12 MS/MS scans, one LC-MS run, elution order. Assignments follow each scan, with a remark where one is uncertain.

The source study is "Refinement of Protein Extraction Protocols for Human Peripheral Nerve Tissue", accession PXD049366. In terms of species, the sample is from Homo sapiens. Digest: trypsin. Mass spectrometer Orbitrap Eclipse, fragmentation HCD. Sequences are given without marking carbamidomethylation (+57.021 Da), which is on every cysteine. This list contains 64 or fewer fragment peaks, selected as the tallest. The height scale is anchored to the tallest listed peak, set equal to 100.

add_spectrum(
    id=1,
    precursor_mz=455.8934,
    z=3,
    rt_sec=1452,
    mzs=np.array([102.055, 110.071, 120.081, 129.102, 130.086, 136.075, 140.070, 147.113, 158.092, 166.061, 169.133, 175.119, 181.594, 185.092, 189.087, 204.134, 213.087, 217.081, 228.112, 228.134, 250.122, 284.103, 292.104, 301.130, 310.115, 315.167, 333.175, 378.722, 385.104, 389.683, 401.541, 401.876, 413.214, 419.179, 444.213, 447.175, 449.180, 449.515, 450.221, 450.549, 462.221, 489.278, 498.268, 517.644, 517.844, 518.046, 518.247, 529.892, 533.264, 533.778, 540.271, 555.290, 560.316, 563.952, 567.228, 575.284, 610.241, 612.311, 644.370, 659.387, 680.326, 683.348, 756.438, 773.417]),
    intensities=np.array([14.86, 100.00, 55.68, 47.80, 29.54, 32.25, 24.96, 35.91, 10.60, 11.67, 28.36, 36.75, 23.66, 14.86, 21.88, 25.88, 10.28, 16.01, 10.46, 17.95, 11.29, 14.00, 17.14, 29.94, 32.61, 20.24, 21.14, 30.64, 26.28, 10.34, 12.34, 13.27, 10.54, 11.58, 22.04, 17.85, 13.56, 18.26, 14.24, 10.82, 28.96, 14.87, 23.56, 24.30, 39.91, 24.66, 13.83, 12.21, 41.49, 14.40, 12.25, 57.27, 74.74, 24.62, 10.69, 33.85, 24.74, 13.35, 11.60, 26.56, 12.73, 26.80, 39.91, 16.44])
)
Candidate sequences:
1. YHGDHPVANSLR (confident)
Elemental formula: C59H88N20O18
Bond coverage: 7 of 11
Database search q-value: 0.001
Peaks accounted for: 175.119 -> y_1, 489.278 -> y_4, 560.316 -> y_5, 659.387 -> y_6, 756.438 -> y_7, 378.722 -> y_7++, 401.541 -> y_11+++, 301.130 -> b_2, 610.241 -> b_5, 158.092 -> y_1-NH3, 450.221 -> precursor-NH3+++, 310.115 -> internal HGD, 315.167 -> internal NSL, 447.175 -> internal HGDH, 110.071 -> imm. H, 136.075 -> imm. Y, 401.876 -> y_11+++ 13C

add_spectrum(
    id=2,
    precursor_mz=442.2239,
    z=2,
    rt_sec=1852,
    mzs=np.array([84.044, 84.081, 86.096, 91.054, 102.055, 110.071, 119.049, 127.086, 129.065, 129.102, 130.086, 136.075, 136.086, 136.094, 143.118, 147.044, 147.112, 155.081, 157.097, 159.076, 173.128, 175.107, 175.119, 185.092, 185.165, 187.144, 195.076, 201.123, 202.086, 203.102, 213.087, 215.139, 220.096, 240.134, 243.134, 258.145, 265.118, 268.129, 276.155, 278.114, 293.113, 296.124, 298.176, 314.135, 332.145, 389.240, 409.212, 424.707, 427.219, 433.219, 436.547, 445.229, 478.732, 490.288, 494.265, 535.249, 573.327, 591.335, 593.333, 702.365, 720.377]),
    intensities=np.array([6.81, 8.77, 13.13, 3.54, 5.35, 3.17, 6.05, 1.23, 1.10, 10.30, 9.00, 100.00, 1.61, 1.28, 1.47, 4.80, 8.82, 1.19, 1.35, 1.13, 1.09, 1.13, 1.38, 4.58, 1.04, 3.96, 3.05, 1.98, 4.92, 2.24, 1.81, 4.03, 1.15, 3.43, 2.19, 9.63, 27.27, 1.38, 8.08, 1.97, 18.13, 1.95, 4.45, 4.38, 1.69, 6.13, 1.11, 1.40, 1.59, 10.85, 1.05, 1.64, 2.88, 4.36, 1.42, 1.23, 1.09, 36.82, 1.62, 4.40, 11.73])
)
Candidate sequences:
1. YETTLEK (confident)
Elemental formula: C39H62N8O15
Bond coverage: 6 of 6
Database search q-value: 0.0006
Peaks accounted for: 147.112 -> y_1, 276.155 -> y_2, 389.240 -> y_3, 490.288 -> y_4, 591.335 -> y_5, 720.377 -> y_6, 293.113 -> b_2, 129.102 -> y_1-H2O, 130.086 -> y_1-NH3, 258.145 -> y_2-H2O, 573.327 -> y_5-H2O, 702.365 -> y_6-H2O, 265.118 -> a_2, 433.219 -> precursor-H2O++, 175.107 -> internal TT-CO, 185.092 -> internal TT-H2O, 187.144 -> internal TL-CO, 203.102 -> internal TT, 215.139 -> internal TL, 243.134 -> internal LE, 314.135 -> internal ETT-H2O, 332.145 -> internal ETT, 445.229 -> internal ETTL, 84.044 -> imm. E-H2O, 84.081 -> imm. K-NH3, 86.096 -> imm. L/I, 102.055 -> imm. E, 136.075 -> imm. Y

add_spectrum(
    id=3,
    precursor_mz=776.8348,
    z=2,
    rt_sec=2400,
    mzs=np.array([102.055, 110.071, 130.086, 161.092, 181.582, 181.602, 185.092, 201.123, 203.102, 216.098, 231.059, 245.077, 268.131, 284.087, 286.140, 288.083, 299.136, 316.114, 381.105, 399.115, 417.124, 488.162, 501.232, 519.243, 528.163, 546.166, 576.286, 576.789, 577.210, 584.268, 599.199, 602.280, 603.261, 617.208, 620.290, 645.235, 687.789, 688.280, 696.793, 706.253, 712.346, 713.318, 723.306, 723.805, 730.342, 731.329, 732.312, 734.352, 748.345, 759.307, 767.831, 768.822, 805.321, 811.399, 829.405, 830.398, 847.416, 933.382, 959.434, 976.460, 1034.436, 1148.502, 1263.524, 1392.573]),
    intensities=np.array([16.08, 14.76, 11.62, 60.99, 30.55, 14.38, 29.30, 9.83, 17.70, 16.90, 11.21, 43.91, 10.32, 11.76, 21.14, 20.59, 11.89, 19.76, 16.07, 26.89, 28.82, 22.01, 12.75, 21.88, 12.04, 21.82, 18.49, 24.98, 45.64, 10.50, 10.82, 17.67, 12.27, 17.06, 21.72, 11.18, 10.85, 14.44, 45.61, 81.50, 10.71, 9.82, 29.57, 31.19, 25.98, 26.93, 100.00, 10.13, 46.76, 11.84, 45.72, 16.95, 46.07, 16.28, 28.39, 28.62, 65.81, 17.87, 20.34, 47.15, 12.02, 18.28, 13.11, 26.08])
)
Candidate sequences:
1. TTTTNTQVEGDDEAA (confident)
Elemental formula: C60H97N17O31
Bond coverage: 9 of 14
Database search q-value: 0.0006
Peaks accounted for: 161.092 -> y_2, 577.210 -> y_6, 706.253 -> y_7, 805.321 -> y_8, 933.382 -> y_9, 1034.436 -> y_10, 203.102 -> b_2, 519.243 -> b_5, 620.290 -> b_6, 748.345 -> b_7, 847.416 -> b_8, 976.460 -> b_9, 1148.502 -> b_11, 1263.524 -> b_12, 1392.573 -> b_13, 185.092 -> b_2-H2O, 286.140 -> b_3-H2O, 501.232 -> b_5-H2O, 602.280 -> b_6-H2O, 603.261 -> b_6-NH3, 730.342 -> b_7-H2O, 731.329 -> b_7-NH3, 829.405 -> b_8-H2O, 830.398 -> b_8-NH3, 959.434 -> b_9-NH3, 767.831 -> precursor-H2O++, 216.098 -> internal TN, 231.059 -> internal DD, 245.077 -> internal DE, 288.083 -> internal GDD, 316.114 -> internal DEA, 417.124 -> internal EGDD, 102.055 -> imm. E

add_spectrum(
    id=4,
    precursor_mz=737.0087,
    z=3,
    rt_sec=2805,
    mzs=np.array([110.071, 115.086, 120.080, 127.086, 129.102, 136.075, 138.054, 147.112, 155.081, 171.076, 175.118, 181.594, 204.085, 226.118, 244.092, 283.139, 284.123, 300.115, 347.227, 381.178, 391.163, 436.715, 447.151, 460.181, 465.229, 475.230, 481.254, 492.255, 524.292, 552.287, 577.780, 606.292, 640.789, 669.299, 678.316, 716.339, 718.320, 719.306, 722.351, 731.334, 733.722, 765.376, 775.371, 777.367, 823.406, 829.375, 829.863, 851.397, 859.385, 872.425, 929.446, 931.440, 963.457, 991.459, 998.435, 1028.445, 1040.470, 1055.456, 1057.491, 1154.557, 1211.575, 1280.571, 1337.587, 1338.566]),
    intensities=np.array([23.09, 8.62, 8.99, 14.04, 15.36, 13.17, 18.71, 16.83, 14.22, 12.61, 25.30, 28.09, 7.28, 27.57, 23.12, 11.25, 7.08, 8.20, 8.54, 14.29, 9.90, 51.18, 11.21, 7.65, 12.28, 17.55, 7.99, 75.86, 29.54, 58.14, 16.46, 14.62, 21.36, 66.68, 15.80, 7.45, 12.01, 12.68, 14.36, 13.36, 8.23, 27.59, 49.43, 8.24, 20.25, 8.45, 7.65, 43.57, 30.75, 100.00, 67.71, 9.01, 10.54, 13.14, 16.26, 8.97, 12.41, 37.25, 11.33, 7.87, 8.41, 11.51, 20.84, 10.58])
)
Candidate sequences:
1. RGPP(+15.99)GAP(+15.99)GEM(+15.99)GPQGPPGEP(+15.99)GFR (likely)
Peaks accounted for: 175.118 -> y_1, 492.255 -> y_4, 678.316 -> y_6, 775.371 -> y_7, 872.425 -> y_8, 436.715 -> y_8++, 929.446 -> y_9, 465.229 -> y_9++, 1057.491 -> y_10, 1154.557 -> y_11, 577.780 -> y_11++, 1211.575 -> y_12, 606.292 -> y_12++, 829.375 -> y_16++, 481.254 -> b_5, 552.287 -> b_6, 722.351 -> b_8, 851.397 -> b_9, 998.435 -> b_10, 1055.456 -> b_11, 1280.571 -> b_13, 640.789 -> b_13++, 1337.587 -> b_14, 669.299 -> b_14++, 859.385 -> b_18++, 181.594 -> y_3-NH3++, 475.230 -> y_4-NH3, 1040.470 -> y_10-NH3, 991.459 -> b_11-CH4SO, 524.292 -> a_6, 823.406 -> a_9, 731.334 -> precursor-NH3+++, 127.086 -> internal GP-CO, 155.081 -> internal GP, 171.076 -> internal P(+15.99)G, 226.118 -> internal PQ, 283.139 -> internal GPQ, 284.123 -> internal PGE, 381.178 -> internal PPGE, 447.151 -> internal P(+15.99)GEM(+15.99), 120.080 -> imm. F

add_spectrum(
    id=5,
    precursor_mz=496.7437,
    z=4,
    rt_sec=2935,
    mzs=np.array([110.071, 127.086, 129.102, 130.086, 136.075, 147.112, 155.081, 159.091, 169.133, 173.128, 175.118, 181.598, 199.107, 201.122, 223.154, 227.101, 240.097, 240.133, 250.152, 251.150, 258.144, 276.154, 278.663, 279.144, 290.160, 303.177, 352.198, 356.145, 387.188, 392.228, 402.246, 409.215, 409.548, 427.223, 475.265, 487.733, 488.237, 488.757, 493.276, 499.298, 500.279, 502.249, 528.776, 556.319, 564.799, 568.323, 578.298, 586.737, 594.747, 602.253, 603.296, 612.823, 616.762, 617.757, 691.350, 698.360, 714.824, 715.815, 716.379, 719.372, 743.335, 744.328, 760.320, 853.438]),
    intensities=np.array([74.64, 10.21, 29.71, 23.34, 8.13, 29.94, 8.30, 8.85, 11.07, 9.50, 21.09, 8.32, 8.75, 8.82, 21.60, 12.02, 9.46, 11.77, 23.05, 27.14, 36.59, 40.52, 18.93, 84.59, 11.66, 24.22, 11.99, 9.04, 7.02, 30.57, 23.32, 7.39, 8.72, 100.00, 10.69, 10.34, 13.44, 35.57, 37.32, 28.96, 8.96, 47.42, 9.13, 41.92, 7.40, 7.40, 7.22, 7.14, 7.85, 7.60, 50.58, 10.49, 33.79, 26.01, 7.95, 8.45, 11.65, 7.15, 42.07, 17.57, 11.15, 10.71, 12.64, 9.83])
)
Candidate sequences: none found

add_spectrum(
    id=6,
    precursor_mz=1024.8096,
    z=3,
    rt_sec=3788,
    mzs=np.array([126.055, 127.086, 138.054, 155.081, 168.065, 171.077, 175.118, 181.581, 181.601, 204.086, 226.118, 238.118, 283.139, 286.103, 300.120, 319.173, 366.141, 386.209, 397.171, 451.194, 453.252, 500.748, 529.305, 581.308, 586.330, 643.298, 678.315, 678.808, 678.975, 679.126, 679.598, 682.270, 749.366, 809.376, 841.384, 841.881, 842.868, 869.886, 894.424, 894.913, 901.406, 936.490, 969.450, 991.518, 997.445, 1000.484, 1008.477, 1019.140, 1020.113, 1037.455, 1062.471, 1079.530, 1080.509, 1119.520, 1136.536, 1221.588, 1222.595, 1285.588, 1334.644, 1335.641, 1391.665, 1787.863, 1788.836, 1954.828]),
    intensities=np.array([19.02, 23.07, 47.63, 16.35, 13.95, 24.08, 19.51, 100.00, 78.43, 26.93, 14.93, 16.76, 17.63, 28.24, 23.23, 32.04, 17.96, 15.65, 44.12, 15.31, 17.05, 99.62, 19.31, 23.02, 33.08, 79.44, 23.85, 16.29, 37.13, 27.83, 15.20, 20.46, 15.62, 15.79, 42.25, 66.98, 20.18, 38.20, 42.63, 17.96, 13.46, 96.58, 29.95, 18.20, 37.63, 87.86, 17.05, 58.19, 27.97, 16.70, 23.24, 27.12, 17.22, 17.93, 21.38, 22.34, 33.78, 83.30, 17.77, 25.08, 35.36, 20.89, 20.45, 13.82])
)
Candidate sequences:
1. GPQGLQGQQGGAGPTGPP(+15.99)GEP(+15.99)GDP(+15.99)GPM(+15.99)GPIGSR (unlikely)
2. GPQGLQGQQGGAGPTGPP(+15.99)GEP(+15.99)GDP(+15.99)GP(+15.99)MGPIGSR (unlikely)
Peaks accounted for (first sequence): 175.118 -> y_1, 319.173 -> y_3, 529.305 -> y_5, 586.330 -> y_6, 1000.484 -> y_10, 500.748 -> y_10++, 1285.588 -> y_13, 643.298 -> y_13++, 841.384 -> y_17++, 869.886 -> y_18++, 997.445 -> y_21++, 155.081 -> b_2, 283.139 -> b_3, 453.252 -> b_5, 581.308 -> b_6, 1008.477 -> b_11, 1079.530 -> b_12, 1136.536 -> b_13, 1334.644 -> b_15, 1391.665 -> b_16, 1787.863 -> b_20, 936.490 -> y_10-CH4SO, 1221.588 -> y_13-CH4SO, 809.376 -> y_17-CH4SO++, 749.366 -> b_8-NH3, 1119.520 -> b_13-NH3, 127.086 -> a_2, 1019.140 -> precursor-NH3+++, 171.077 -> internal P(+15.99)G, 226.118 -> internal PQ, 286.103 -> internal P(+15.99)GD, 300.120 -> internal P(+15.99)GE, 397.171 -> internal PP(+15.99)GE, 841.881 -> y_17++ 13C, 1335.641 -> b_15 13C

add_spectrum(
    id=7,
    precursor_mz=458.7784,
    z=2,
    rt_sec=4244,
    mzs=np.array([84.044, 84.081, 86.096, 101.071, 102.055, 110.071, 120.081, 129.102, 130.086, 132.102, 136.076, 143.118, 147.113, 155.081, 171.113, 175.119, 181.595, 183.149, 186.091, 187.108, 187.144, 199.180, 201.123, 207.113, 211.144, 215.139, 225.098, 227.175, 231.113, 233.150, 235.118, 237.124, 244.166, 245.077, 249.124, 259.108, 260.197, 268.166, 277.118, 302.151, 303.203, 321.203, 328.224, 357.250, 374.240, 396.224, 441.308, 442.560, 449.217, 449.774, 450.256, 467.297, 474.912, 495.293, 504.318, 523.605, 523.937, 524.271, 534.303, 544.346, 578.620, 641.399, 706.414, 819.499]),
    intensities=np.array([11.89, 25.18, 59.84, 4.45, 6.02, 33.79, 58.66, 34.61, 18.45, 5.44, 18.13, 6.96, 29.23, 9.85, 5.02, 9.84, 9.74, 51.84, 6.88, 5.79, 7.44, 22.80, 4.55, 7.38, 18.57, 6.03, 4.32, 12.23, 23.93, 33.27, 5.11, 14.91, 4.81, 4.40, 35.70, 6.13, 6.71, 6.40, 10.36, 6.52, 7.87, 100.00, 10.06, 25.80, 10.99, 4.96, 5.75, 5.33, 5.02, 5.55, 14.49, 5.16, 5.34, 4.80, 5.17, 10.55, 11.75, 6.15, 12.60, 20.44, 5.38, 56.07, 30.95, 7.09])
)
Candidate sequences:
1. PITTFPLK (confident)
Elemental formula: C45H73N9O11
Bond coverage: 6 of 7
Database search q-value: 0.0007
Peaks accounted for: 147.113 -> y_1, 260.197 -> y_2, 357.250 -> y_3, 504.318 -> y_4, 706.414 -> y_6, 819.499 -> y_7, 211.144 -> b_2, 129.102 -> y_1-H2O, 130.086 -> y_1-NH3, 183.149 -> a_2, 449.774 -> precursor-H2O++, 84.081 -> imm. K-NH3, 86.096 -> imm. L/I, 120.081 -> imm. F

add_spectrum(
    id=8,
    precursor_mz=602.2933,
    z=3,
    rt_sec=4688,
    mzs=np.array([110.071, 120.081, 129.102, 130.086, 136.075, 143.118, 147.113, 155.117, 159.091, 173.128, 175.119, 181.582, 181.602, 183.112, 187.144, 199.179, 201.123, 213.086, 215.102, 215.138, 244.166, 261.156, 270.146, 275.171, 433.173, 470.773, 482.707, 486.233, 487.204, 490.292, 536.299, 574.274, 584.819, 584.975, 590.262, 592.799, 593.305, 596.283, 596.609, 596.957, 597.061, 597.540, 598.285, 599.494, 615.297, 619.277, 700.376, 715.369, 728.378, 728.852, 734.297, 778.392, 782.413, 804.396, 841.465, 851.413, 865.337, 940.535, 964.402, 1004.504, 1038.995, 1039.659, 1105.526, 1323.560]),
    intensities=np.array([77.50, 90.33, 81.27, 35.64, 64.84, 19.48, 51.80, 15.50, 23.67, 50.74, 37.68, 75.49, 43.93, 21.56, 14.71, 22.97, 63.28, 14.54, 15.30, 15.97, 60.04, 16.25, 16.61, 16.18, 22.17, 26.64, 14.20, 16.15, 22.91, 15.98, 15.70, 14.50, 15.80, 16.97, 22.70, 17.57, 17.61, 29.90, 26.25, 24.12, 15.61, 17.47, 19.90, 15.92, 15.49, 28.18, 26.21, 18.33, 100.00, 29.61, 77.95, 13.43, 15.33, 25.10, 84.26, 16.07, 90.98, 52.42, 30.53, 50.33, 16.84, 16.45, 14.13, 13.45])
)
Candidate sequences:
1. KLEDEILVMDDQN(+0.98)NK (likely)
2. KLEDEILVMDDQ(+0.98)NNK (unlikely)
3. KLEDEILVMDDQNN(+0.98)K (unlikely)
Peaks accounted for (first sequence): 147.113 -> y_1, 261.156 -> y_2, 619.277 -> y_5, 734.297 -> y_6, 865.337 -> y_7, 433.173 -> y_7++, 964.402 -> y_8, 482.707 -> y_8++, 615.297 -> b_5, 728.378 -> b_6, 841.465 -> b_7, 940.535 -> b_8, 470.773 -> b_8++, 536.299 -> b_9++, 129.102 -> y_1-H2O, 130.086 -> y_1-NH3, 486.233 -> y_4-H2O, 596.283 -> precursor-H2O+++, 596.609 -> precursor-NH3+++, 487.204 -> internal LEDE

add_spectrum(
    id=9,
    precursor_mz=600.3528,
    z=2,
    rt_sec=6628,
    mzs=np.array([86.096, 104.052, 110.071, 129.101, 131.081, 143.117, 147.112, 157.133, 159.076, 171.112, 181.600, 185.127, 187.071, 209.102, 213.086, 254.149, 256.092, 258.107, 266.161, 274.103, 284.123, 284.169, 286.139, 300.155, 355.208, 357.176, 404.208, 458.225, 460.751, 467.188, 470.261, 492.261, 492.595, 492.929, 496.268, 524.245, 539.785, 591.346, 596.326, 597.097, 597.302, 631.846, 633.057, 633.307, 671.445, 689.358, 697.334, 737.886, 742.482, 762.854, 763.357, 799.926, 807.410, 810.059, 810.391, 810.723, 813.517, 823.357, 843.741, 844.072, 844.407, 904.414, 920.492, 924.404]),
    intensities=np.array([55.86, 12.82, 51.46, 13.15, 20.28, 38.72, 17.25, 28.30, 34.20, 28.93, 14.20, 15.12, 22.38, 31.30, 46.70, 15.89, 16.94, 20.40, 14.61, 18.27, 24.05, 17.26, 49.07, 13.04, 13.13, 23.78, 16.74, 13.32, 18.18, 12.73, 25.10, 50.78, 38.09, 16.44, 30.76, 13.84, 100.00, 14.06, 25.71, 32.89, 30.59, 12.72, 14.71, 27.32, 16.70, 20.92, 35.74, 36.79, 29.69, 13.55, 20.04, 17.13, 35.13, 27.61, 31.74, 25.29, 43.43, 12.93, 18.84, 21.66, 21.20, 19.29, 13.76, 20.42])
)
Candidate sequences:
1. GDTLAAIQGLLK (likely)
Peaks accounted for: 147.112 -> y_1, 671.445 -> y_6, 742.482 -> y_7, 813.517 -> y_8, 274.103 -> b_3, 458.225 -> b_5, 129.101 -> y_1-H2O, 256.092 -> b_3-H2O, 810.391 -> b_9-NH3, 591.346 -> precursor-H2O++, 86.096 -> imm. L/I

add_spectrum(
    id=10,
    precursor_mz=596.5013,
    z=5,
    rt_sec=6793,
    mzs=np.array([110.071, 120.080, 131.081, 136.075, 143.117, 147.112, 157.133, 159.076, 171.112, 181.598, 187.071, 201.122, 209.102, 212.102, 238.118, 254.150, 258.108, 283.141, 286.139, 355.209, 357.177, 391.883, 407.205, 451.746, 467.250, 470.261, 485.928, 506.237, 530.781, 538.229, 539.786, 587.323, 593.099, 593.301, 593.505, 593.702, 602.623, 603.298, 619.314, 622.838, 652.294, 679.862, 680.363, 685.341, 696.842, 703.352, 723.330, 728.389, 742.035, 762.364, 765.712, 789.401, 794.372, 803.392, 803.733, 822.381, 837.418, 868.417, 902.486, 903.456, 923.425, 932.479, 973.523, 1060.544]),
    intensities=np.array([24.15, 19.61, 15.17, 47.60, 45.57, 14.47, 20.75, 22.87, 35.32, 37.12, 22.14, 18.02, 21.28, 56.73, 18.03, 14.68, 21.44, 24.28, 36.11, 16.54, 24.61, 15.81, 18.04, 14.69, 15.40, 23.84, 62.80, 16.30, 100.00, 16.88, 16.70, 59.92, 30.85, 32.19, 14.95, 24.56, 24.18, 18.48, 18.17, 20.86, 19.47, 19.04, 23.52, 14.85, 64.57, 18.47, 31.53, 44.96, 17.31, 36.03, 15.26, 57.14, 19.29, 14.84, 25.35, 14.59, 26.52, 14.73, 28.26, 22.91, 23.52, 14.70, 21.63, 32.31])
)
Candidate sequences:
1. VADALTNAVAHVDDMPNALSALSD(-18.01)LHAHK (possible)
2. VADALTNAVAHVDDMPNALSALS(-18.01)DLHAHK (unlikely)
Peaks accounted for (first sequence): 147.112 -> y_1, 355.209 -> y_3, 789.401 -> y_7, 902.486 -> y_8, 451.746 -> y_8++, 973.523 -> y_9, 1060.544 -> y_10, 530.781 -> y_10++, 587.323 -> y_11++, 391.883 -> y_11+++, 622.838 -> y_12++, 679.862 -> y_13++, 728.389 -> y_14++, 485.928 -> y_14+++, 803.392 -> y_23+++, 171.112 -> b_2, 286.139 -> b_3, 357.177 -> b_4, 470.261 -> b_5, 696.842 -> b_14++, 762.364 -> b_15++, 143.117 -> a_2, 593.099 -> precursor-NH3^5, 131.081 -> internal SA-CO, 159.076 -> internal SA, 187.071 -> internal AD, 201.122 -> internal LS, 209.102 -> internal AH, 212.102 -> internal PN, 258.108 -> internal ADA, 283.141 -> internal PNA, 110.071 -> imm. H, 593.301 -> precursor-NH3^5 13C, 593.505 -> precursor-NH3^5 13C2, 593.702 -> precursor-NH3^5 13C3, 680.363 -> y_13++ 13C, 803.733 -> y_23+++ 13C

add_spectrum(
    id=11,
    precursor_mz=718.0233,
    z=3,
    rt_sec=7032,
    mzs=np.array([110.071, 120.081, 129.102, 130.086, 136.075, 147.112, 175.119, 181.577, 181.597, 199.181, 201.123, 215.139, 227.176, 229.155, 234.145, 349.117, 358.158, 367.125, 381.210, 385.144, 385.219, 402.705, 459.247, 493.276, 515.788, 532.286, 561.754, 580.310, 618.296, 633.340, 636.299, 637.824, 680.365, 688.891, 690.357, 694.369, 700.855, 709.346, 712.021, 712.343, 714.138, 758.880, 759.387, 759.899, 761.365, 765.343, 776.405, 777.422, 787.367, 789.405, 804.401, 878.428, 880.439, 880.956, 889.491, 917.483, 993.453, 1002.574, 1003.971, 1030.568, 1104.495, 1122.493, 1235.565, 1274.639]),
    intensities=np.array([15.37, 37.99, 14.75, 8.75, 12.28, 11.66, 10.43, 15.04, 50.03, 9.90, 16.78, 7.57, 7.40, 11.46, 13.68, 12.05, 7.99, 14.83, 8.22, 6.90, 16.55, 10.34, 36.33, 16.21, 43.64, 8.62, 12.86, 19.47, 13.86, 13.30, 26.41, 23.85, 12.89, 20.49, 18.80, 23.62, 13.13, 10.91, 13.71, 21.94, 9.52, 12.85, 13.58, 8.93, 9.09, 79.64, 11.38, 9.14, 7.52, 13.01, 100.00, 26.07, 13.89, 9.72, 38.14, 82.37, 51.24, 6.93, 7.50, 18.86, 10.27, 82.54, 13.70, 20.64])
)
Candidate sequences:
1. RLDFTGNLIEDIED(-18.01)GTFSK (possible)
2. RLDFTGNLIEDIEDGT(-18.01)FSK (unlikely)
Peaks accounted for (first sequence): 147.112 -> y_1, 234.145 -> y_2, 381.210 -> y_3, 636.299 -> y_6, 765.343 -> y_7, 878.428 -> y_8, 993.453 -> y_9, 1122.493 -> y_10, 561.754 -> y_10++, 1235.565 -> y_11, 618.296 -> y_11++, 385.219 -> b_3, 532.286 -> b_4, 633.340 -> b_5, 690.357 -> b_6, 804.401 -> b_7, 402.705 -> b_7++, 917.483 -> b_8, 459.247 -> b_8++, 1030.568 -> b_9, 515.788 -> b_9++, 580.310 -> b_10++, 1274.639 -> b_11, 637.824 -> b_11++, 694.369 -> b_12++, 758.880 -> b_13++, 129.102 -> y_1-H2O, 130.086 -> y_1-NH3, 1104.495 -> y_10-H2O, 787.367 -> b_7-NH3, 776.405 -> a_7, 889.491 -> a_8, 1002.574 -> a_9, 712.021 -> precursor-H2O+++, 712.343 -> precursor-NH3+++, 199.181 -> internal LI-CO, 227.176 -> internal LI, 358.158 -> internal IED, 120.081 -> imm. F, 759.387 -> b_13++ 13C

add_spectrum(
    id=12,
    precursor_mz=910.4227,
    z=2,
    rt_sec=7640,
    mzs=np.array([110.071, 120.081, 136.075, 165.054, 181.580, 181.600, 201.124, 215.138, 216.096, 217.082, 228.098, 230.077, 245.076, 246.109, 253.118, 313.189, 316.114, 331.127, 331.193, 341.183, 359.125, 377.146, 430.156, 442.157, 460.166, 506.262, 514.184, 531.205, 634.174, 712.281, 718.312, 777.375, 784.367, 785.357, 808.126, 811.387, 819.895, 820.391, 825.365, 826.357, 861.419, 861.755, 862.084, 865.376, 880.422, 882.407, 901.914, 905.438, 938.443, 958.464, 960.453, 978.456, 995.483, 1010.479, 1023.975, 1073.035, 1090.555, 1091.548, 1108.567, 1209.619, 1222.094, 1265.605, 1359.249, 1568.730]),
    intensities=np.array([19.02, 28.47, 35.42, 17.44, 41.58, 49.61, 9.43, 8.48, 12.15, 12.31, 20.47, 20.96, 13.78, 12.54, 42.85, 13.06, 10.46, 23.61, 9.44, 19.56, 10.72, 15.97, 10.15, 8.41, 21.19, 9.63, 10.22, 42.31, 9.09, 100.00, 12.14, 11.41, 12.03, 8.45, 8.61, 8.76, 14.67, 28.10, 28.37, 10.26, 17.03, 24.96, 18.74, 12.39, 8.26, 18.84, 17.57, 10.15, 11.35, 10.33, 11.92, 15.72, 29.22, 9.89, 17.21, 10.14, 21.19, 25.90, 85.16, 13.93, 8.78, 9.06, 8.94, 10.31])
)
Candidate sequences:
1. SGTIFDNFLITNDEAY (probable)
Elemental formula: C82H118N18O29
Bond coverage: 7 of 15
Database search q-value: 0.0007
Peaks accounted for: 253.118 -> y_2, 712.281 -> y_6, 825.365 -> y_7, 938.443 -> y_8, 246.109 -> b_3, 506.262 -> b_5, 882.407 -> b_8, 995.483 -> b_9, 1108.567 -> b_10, 1209.619 -> b_11, 228.098 -> b_3-H2O, 341.183 -> b_4-H2O, 718.312 -> b_7-NH3, 865.376 -> b_8-NH3, 978.456 -> b_9-NH3, 1090.555 -> b_10-H2O, 1091.548 -> b_10-NH3, 901.914 -> precursor-NH3++, 215.138 -> internal TI, 216.096 -> internal TN, 217.082 -> internal DE-CO, 230.077 -> internal DN, 245.076 -> internal DE, 316.114 -> internal DEA, 331.127 -> internal TND, 377.146 -> internal FDN, 430.156 -> internal NDEA, 460.166 -> internal TNDE, 120.081 -> imm. F, 136.075 -> imm. Y